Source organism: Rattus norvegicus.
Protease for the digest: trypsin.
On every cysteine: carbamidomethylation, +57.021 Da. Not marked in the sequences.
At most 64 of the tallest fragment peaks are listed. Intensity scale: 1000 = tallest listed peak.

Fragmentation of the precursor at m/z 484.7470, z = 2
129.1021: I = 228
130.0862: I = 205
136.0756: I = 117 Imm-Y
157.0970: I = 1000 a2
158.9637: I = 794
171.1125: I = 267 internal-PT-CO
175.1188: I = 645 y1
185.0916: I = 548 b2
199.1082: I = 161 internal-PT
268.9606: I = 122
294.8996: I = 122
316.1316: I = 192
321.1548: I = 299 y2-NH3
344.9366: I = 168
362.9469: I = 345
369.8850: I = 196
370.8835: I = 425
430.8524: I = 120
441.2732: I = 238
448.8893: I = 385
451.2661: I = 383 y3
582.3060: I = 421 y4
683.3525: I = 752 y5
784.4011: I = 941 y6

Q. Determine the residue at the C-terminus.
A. Residue: arginine (R).

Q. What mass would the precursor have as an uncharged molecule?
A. First m/z − 1.00728, then × 2: 967.479 Da.

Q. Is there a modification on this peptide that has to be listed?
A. No, none to report.

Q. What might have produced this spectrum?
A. SPTTMIYR (0.99)

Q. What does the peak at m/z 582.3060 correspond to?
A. mz=582.3060; ion=y4; description=the last 4 residues (MIYR), charge 1+

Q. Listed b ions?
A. b2.